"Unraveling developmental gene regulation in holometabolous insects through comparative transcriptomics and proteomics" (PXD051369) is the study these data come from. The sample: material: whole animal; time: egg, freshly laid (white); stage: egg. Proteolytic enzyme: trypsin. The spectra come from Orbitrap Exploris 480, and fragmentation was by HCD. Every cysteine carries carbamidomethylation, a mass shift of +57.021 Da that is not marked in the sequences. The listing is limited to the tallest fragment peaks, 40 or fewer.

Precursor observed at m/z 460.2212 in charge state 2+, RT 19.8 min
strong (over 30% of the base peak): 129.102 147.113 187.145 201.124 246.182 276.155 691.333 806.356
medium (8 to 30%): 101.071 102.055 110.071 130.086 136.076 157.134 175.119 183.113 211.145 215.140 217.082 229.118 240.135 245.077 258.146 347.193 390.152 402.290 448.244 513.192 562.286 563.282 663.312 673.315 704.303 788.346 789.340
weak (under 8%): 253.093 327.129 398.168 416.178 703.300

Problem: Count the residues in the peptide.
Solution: Peptide length = 8 residues.

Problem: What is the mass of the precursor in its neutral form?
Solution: M = (m/z − 1.00728) × 2 = 918.428 Da.

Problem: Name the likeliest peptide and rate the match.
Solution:
1) LDENTAEK, probability 99%

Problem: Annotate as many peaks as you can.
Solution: {"y1": 147.11, "y2": 276.16, "y3": 347.19, "y4": 448.24, "y5": 562.29, "y6": 691.33, "y7": 806.36, "b2": 229.12, "y1-H2O": 129.10, "y1-NH3": 130.09, "y2-H2O": 258.15, "y6-H2O": 673.32, "y7-H2O": 788.35, "y7-NH3": 789.34, "a2": 201.12, "int(DE-CO)": 217.08, "int(DE)": 245.08, "int(ENTA)": 416.18, "Imm-E": 102.06}

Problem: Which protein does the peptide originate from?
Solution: Poxin (H9JU86), residues 96 to 103 (shared; other genes: 3).